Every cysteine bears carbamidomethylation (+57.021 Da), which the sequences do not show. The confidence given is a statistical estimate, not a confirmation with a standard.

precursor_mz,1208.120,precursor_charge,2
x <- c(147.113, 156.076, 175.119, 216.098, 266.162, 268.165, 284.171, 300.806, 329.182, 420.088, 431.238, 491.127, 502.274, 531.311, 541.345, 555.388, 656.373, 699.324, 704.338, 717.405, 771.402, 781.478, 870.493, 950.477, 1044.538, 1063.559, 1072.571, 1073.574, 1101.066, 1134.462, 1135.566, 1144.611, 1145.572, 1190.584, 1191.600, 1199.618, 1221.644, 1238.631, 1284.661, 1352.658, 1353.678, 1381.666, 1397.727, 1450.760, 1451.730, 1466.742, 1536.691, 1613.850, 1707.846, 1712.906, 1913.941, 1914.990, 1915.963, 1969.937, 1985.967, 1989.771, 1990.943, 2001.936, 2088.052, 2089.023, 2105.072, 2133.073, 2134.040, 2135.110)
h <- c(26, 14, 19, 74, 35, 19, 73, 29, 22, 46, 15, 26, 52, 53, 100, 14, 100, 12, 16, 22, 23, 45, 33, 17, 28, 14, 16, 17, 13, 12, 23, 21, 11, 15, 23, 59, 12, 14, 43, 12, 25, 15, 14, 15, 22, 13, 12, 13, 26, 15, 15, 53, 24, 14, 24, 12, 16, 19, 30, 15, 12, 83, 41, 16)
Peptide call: SQLPGIIAEGRDDLFVSDAFHK
Conf.: strong
Other possibilities: none found
Mods: none; Molecular formula: C108H167N29O34; Theoretical neutral mass: 2414.2230 Da; Intensity explained: 30%; Cleavages seen: 9 of 21; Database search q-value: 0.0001; Observed mass: 2414.225 Da; Residues the ladder does not order: S1-Q2, P4-D13, F15-V16, S17-D18
Marked peaks: 147.113 is y1 | 284.171 is y2 | 431.238 is y3 | 502.274 is y4 | 704.338 is y6 | 950.477 is y8 | 1063.559 is y9 | 216.098 is b2 | 329.182 is b3 | 1352.658 is b13 | 1913.941 is b18 | 266.162 is y2-H2O | 1914.990 is y17-H2O | 1915.963 is y17-NH3 | 1199.618 is prec-NH3++ | 268.165 is internal LPG

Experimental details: Source species: Rattus norvegicus. Recorded for this sample: strain: Sprague-Dawley; material: liver; treatment: disulfiram; dose: 100 mg/kg body weight; medium: standard diet; time: 12 weeks. Protein cleavage by trypsin. Which instrument and fragmentation? Q Exactive and HCD.